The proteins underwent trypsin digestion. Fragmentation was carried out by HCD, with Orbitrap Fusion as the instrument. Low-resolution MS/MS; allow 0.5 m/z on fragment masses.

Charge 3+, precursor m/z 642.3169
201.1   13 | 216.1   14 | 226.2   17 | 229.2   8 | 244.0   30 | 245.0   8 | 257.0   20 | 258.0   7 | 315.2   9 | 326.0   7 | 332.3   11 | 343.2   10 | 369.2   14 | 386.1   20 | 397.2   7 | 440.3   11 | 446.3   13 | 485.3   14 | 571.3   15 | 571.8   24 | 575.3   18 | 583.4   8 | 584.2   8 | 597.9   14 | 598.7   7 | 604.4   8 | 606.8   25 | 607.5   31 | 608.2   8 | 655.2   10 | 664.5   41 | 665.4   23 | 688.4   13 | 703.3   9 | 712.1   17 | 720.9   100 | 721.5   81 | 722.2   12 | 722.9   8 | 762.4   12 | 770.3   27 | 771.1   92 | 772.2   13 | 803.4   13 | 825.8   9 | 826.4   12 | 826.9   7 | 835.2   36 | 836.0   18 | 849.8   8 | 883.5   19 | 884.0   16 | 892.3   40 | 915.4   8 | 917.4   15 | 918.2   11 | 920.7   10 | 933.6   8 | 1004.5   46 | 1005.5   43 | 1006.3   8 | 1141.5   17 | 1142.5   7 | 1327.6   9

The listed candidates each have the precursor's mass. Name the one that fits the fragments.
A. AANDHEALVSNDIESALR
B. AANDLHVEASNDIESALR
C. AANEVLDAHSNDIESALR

Candidate C. Matched b and y ions: 9 for A, 12 for B and 19 for C.

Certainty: confident, 99%
Labelled peaks: a3+ (229.2), b3+ (257.0), b4-NH3+ (369.2), b4+ (386.1), y4+ (446.3), b5+ (485.3), y10++ (571.3), y5+ (575.3), y11-H2O++ (597.9), y11++ (606.8), y12-H2O++ (655.2), y12++ (664.5), y6+ (688.4), y13++ (720.9), y14++ (770.3), y7+ (803.4), y15-H2O++ (825.8), y15++ (835.2), y16++ (892.3), y8+ (917.4), y8+ iso1 (918.2), y9+ (1004.5), y10+ (1141.5), y10+ iso1 (1142.5), y12+ (1327.6)